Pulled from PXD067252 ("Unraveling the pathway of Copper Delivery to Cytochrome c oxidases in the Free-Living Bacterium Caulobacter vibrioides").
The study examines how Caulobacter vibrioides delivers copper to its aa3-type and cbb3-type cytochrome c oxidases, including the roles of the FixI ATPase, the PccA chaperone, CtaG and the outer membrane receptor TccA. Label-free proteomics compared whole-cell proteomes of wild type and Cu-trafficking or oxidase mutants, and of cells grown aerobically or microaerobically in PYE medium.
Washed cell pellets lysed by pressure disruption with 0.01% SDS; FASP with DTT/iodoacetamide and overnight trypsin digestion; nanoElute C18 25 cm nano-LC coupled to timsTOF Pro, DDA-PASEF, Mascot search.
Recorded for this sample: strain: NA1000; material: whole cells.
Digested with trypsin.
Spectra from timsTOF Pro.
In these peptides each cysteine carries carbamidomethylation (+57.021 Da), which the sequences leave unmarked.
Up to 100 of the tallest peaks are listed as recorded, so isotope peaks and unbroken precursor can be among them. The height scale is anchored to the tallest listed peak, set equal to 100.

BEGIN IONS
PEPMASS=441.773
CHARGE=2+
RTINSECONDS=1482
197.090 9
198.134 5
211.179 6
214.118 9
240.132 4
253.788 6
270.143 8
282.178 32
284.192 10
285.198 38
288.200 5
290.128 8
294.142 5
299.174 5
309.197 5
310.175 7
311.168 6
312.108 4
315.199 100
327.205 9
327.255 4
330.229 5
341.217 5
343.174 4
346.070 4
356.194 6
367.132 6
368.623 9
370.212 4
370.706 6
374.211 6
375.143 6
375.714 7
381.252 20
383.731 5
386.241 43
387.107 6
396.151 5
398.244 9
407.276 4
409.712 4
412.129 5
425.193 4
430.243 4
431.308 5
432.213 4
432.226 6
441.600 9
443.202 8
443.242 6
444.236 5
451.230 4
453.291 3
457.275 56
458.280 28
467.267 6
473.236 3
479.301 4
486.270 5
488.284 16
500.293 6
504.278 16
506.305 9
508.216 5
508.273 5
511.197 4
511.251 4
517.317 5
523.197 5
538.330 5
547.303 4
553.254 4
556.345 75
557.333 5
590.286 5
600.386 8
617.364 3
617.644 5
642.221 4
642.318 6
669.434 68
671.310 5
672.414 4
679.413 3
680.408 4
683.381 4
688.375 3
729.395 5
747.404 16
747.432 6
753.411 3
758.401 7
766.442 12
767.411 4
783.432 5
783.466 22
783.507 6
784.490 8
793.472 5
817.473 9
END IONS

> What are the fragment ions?
315.199 (y3 +PAK), 386.241 (y4 +A), 457.275 (y5 +A), 556.345 (y6 +V), 669.434 (y7 +L), 783.466 (y8 +N), 214.118 (b2 +VN), 327.205 (b3 +L), 766.442 (y8-NH3), 383.731 (y8-NH3 2+), 197.090 (b2-NH3), 309.197 (b3-H2O), 310.175 (b3-NH3), 479.301 (b5-H2O), 240.132 (internal AAP), 311.168 (internal AAPA), 458.280 (y5 13C)

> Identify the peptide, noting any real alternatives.
VNLVAAPAK (firm)